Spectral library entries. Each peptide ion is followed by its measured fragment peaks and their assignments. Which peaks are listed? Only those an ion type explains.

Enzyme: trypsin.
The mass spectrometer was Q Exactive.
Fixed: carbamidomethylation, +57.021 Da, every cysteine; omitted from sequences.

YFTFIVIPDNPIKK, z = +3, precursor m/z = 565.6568
mass = 120.081; abundance = 67; ion = imm(F)
mass = 129.103; abundance = 25; ion = y1-H2O
mass = 130.086; abundance = 4; ion = y1-NH3
mass = 136.076; abundance = 100; ion = imm(Y)
mass = 147.113; abundance = 9; ion = y1
mass = 183.149; abundance = 4; ion = int IP-CO
mass = 185.165; abundance = 10; ion = int IV-CO
mass = 211.144; abundance = 5; ion = int IP
mass = 213.087; abundance = 7; ion = int PD
mass = 213.160; abundance = 5; ion = int IV
mass = 221.128; abundance = 28; ion = int FT-CO
mass = 230.076; abundance = 4; ion = int DN
mass = 231.112; abundance = 4; ion = int FT-H2O
mass = 233.164; abundance = 11; ion = int FI-CO
mass = 249.124; abundance = 36; ion = int FT
mass = 261.160; abundance = 12; ion = int FI
mass = 275.208; abundance = 10; ion = y2
mass = 283.144; abundance = 35; ion = a2
mass = 311.139; abundance = 10; ion = b2
mass = 325.188; abundance = 2; ion = int NPI
mass = 327.130; abundance = 14; ion = int PDN
mass = 339.239; abundance = 5; ion = int PIK
mass = 344.196; abundance = 2; ion = int TFI-H2O
mass = 360.225; abundance = 3; ion = int FIV
mass = 362.206; abundance = 19; ion = int TFI
mass = 394.173; abundance = 12; ion = b3-H2O
mass = 412.184; abundance = 4; ion = b3
mass = 424.184; abundance = 13; ion = int PDNP
mass = 485.343; abundance = 15; ion = y4
mass = 509.272; abundance = 8; ion = int FTFI
mass = 537.263; abundance = 5; ion = int PDNPI
mass = 541.241; abundance = 4; ion = b4-H2O
mass = 599.387; abundance = 15; ion = y5
mass = 642.386; abundance = 4; ion = y11^2
mass = 714.403; abundance = 3; ion = y6
mass = 811.469; abundance = 89; ion = y7
mass = 924.550; abundance = 7; ion = y8
mass = 1023.628; abundance = 3; ion = y9
Est. probability: 99%